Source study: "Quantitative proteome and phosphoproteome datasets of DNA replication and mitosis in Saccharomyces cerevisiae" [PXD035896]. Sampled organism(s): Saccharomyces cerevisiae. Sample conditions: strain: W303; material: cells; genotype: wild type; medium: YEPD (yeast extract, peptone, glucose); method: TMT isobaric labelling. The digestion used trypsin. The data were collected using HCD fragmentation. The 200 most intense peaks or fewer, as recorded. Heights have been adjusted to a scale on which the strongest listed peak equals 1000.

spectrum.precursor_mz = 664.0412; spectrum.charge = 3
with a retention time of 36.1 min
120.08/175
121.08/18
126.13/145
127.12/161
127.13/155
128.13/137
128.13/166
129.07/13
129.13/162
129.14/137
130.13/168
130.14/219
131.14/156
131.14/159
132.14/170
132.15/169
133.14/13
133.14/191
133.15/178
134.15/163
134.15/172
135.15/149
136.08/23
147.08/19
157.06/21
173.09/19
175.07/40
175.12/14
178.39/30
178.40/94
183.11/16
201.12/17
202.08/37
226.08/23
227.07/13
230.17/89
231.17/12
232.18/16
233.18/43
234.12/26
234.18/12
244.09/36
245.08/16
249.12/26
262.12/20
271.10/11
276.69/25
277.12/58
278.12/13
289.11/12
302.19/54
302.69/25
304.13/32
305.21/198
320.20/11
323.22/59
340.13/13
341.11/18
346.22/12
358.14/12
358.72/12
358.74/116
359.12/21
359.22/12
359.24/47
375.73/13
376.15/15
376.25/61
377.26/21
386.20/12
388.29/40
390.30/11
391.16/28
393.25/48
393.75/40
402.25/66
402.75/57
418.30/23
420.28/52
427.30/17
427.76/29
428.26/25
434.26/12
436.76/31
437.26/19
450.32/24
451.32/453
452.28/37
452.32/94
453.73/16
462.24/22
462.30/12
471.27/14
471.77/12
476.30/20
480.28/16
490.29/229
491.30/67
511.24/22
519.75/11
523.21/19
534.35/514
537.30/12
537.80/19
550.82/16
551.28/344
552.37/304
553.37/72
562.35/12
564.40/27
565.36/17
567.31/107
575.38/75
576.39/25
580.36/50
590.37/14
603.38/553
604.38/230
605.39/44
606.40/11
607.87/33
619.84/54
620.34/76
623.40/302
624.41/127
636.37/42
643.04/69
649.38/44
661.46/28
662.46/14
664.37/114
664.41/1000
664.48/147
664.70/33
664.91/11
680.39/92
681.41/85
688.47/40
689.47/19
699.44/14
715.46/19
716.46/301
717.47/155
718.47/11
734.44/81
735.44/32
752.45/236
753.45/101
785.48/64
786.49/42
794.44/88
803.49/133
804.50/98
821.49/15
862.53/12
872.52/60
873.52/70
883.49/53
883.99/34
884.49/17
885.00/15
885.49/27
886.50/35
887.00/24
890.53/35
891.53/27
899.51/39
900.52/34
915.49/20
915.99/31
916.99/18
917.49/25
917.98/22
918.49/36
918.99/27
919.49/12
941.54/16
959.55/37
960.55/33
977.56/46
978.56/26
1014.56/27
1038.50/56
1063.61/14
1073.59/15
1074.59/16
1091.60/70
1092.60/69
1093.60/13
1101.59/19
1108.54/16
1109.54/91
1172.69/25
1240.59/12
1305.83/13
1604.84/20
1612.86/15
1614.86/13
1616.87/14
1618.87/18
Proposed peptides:
#1 [+304.2071]-ANLLSSSNFEATK[+304.2071] (99%)
Modifications: a TMTpro tag on the N-terminus and a TMTpro tag on K13
Elemental formula: C75[13C]14H146N18[15N]4O28
Monoisotopic mass: 1989.1028 Da
Precursor mass error: -0.5 ppm
Intensity explained: 60%
Bonds covered: 12 of 12
From protein: Cytochrome b-c1 complex subunit 1, mitochondrial (COR1, P07256)
Residues: 129-141
Taxon: Saccharomyces cerevisiae
Precursor neutral mass: 1989.102 Da
Labelled peaks: 120.08: imm F | 121.08: imm F 13C | 126.13: reporter | 127.12: reporter | 127.13: reporter | 128.13: reporter | 128.13: reporter | 129.13: reporter | 129.14: reporter | 130.13: reporter | 130.14: reporter | 131.14: reporter | 131.14: reporter | 132.14: reporter | 132.15: reporter | 133.14: reporter | 133.14: reporter | 133.15: reporter | 134.15: reporter | 134.15: reporter | 135.15: reporter | 147.08: int SS-CO | 157.06: int SS-H2O | 173.09: int AT | 175.07: int SS | 183.11: int LS-H2O | 201.12: int LS | 202.08: int SN | 234.12: int NF-CO | 249.12: int FE-CO | 262.12: int NF | 271.10: int SSN-H2O | 276.69: y2 2+ | 277.12: int FE | 278.12: int FE 13C | 289.11: int SSN | 305.21: whole tag | 376.15: int SSSN | 376.25: b1 | 377.26: b1 13C | 391.16: int NFE | 451.32: y1 | 452.32: y1 13C | 462.30: a2 | 490.29: b2 | 491.30: b2 13C | 552.37: y2 | 553.37: y2 13C | 575.38: a3 | 576.39: a3 13C | 603.38: b3 | 604.38: b3 13C | 605.39: y3-H2O | 606.40: y3-H2O 13C | 623.40: y3 | 624.41: y3 13C | 688.47: a4 | 689.47: a4 13C | 699.44: b4-NH3 | 716.46: b4 | 717.47: b4 13C | 718.47: b4 13C2 | 734.44: y4-H2O | 735.44: y4-H2O 13C | 752.45: y4 | 753.45: y4 13C | 785.48: b5-H2O | 786.49: b5-H2O 13C | 803.49: b5 | 804.50: b5 13C | 862.53: a6 | 872.52: b6-H2O | 890.53: b6 | 891.53: b6 13C | 899.51: y5 | 900.52: y5 13C | 959.55: b7-H2O | 960.55: b7-H2O 13C | 977.56: b7 | 978.56: b7 13C | 1063.61: a8 | 1073.59: b8-H2O | 1074.59: b8-H2O 13C | 1091.60: b8 | 1092.60: b8 13C | 1093.60: b8 13C2 | 1614.86: y12